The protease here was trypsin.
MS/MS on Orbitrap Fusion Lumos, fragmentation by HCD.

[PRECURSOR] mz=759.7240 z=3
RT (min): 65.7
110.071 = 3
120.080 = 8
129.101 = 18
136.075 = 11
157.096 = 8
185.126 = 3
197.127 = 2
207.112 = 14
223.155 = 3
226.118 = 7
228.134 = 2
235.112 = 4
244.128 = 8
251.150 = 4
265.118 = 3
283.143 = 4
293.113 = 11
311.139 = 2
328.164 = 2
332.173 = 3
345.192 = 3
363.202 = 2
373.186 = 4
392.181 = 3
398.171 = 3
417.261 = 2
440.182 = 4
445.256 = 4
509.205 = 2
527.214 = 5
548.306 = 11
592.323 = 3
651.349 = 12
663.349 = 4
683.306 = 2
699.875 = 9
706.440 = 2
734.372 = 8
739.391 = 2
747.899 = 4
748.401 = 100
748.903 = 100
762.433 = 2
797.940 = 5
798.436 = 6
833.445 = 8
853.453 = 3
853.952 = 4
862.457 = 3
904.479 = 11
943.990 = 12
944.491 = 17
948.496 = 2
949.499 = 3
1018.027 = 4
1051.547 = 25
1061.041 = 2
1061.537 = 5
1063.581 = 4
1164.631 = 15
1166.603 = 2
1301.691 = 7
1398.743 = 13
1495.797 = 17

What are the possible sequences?
1) GVSFYEVPPHLFAVADTVYR[Label:13C(6)15N(4)] - 0.99

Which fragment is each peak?
mz,ion
110.071,immonium H
120.080,immonium F
129.101,a2
136.075,immonium Y
157.096,b2
185.126,y1
197.127,internal VP
223.155,internal HL-CO
226.118,b3-H2O
244.128,b3
251.150,internal HL
265.118,internal YE-CO
283.143,internal FY-CO
293.113,internal YE
311.139,internal FY
332.173,y5++
373.186,b4-H2O
392.181,internal YEV
398.171,internal SFY
440.182,internal FYE
445.256,internal PPHL
527.214,internal SFYE
548.306,y4
592.323,internal PPHLF
651.349,y11++
683.306,b6
699.875,y12++
734.372,y6
739.391,y13-H2O++
748.401,y13++
748.903,y13++ iso1
797.940,y14++
798.436,y14++ iso1
833.445,y7
853.453,y15-H2O++
853.952,y15-NH3++
862.457,y15++
904.479,y8
943.990,y16++
944.491,y16++ iso1
1051.547,y9
1061.041,y18++
1061.537,y18++ iso1
1164.631,y10
1301.691,y11
1398.743,y12
1495.797,y13

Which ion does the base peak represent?
For m/z 748.401, the assignment is y13++: the last 13 residues (PPHLFAVADTVYR), charge 2+.

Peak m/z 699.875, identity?
That's y12++ at m/z 699.875, in other words the last 12 residues (PHLFAVADTVYR), charge 2+.

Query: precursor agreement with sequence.
That is an error of -0.2 ppm, since the calculated m/z is 759.7241.